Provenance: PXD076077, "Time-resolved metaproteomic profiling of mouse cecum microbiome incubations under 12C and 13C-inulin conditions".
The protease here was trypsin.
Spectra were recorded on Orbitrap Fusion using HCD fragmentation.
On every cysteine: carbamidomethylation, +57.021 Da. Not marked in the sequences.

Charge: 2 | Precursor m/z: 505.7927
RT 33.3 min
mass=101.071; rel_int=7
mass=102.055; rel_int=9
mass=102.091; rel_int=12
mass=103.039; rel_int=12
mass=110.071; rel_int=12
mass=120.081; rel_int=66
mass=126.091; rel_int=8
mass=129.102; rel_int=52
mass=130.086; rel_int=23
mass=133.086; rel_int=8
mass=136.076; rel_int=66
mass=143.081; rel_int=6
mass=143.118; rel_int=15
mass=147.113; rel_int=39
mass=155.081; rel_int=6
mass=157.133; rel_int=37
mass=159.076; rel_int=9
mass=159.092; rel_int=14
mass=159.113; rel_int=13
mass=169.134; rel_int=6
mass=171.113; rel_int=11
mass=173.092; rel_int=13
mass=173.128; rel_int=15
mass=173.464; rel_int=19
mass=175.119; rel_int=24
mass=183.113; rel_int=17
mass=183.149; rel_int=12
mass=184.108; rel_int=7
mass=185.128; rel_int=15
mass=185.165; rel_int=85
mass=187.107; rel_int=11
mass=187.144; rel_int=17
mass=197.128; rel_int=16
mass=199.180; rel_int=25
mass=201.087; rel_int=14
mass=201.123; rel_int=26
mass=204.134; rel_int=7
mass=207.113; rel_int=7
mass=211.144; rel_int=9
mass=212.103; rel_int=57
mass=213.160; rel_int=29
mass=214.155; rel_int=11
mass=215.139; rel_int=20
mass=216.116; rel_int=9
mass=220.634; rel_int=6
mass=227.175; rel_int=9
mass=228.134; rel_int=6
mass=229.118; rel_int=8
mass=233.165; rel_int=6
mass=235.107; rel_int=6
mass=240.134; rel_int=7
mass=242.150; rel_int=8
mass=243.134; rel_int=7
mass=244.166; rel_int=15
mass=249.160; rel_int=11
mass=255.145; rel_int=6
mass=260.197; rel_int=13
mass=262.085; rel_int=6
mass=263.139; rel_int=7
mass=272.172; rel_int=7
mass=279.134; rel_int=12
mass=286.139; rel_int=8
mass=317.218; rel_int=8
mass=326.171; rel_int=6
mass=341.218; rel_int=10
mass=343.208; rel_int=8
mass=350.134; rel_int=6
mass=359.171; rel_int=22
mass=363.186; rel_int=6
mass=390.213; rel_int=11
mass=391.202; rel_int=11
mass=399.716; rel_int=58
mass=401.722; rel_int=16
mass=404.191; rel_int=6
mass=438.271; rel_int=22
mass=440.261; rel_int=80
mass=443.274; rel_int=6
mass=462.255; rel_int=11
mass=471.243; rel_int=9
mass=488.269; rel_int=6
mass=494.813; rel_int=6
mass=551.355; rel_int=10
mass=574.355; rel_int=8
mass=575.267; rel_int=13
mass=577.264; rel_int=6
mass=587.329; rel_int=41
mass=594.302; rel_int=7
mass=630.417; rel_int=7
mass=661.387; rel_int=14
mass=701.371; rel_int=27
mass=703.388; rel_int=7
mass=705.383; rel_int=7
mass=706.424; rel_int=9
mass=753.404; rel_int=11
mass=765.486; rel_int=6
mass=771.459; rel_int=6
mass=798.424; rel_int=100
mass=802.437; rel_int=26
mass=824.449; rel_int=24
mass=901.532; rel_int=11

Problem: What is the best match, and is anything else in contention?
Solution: IVPNFPAPR
Probability: 0.99
Competing matches: -

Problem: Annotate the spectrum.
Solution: immonium F (120.081) | y1 (175.119) | a2 (185.165) | b2 (213.160) | y4 2+ (220.634) | y2-NH3 (255.145) | y2 (272.172) | y3 (343.208) | internal PNF (359.171) | y7-NH3 2+ (391.202) | y7 2+ (399.716) | y4 (440.261) | y5 (587.329) | y6 (701.371) | y7 (798.424)

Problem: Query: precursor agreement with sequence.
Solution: We calculate m/z 505.7927, so the error is -0.1 ppm.